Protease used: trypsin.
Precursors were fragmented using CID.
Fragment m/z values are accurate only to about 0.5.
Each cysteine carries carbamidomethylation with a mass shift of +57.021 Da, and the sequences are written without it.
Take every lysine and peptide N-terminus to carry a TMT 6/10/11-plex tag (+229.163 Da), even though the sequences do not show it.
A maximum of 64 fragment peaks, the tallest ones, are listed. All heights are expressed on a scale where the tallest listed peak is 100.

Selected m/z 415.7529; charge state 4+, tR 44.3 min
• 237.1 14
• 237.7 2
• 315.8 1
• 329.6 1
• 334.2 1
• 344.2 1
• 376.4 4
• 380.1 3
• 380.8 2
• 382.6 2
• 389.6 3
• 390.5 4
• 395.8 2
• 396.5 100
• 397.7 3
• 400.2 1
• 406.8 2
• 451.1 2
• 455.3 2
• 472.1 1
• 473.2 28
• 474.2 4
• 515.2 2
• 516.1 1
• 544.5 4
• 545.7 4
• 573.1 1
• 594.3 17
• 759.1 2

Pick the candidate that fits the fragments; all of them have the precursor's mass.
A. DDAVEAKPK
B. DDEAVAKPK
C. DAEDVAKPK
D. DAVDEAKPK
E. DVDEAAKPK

D; DAVDEAKPK.

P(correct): 99%
Ion assignments: 473.2 y2; 237.1 y2(2+); 515.2 b3; 380.1 b5(2+); 594.3 b7(2+); 474.2 y2+i